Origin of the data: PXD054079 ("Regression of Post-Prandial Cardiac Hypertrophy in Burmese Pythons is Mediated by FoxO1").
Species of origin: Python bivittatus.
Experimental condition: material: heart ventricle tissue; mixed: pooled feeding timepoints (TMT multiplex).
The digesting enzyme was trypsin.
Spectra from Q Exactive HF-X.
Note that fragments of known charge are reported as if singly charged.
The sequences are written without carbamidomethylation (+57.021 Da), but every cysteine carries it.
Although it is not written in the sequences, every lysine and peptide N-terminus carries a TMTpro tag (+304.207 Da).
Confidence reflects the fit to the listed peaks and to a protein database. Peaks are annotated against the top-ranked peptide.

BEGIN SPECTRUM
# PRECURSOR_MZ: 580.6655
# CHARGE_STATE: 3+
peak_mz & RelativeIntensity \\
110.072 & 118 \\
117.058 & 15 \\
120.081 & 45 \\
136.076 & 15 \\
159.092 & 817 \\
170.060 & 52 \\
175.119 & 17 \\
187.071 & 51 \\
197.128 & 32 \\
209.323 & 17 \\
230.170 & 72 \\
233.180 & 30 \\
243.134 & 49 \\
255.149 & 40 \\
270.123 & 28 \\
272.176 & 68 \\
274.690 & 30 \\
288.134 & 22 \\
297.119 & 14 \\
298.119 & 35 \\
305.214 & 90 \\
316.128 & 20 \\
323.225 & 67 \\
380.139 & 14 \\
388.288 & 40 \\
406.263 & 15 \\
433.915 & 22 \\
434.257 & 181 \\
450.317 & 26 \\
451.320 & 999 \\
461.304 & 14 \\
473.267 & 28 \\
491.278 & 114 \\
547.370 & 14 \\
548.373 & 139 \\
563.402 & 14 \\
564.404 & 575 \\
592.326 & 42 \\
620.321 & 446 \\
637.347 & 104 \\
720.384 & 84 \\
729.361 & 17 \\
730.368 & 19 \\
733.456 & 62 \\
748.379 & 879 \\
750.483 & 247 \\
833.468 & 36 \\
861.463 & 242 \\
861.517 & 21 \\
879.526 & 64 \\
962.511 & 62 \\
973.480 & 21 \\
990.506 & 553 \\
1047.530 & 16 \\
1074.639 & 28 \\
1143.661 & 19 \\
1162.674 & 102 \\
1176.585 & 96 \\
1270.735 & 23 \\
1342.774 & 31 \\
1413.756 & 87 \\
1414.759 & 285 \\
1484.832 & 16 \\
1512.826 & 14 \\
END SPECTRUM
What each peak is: y1 +K = 451.32 | y2 +L = 564.40 | y3 +W = 750.48 | y4 +E = 879.53 | b1 +E = 434.26 | b2 +G = 491.28 | b3 +E = 620.32 | b4 +Q = 748.38 | b5 +L = 861.46 | b6 +E = 990.51 | b7 +W = 1176.59 | y3-NH3 = 733.46 | y4-H2O = 861.52 | b2-H2O = 473.27 | b4-H2O = 730.37 | b6-NH3 = 973.48 | a1 = 406.26 | a3 = 592.33 | a4 = 720.38 | a5 = 833.47 | a6 = 962.51 | GE internal = 187.07 | LE internal = 243.13 | EW-CO internal = 288.13 | EW-H2O internal = 298.12 | EW internal = 316.13 | immonium W = 159.09 | cleaved tag = 305.21
ID: EGEQLEWLK (prob. 0.99)
Chemical formula: C67[13C]14H128N14[15N]4O23; Explained intensity: 78%; Bonds covered: 8 of 8; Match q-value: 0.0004; From protein: NADH dehydrogenase [ubiquinone] 1 alpha subcomplex subunit 3 (NDUFA3, A0A9F2R8A3); Position in protein: 76-84; Protein's organism: Python bivittatus; Order taken from the database: none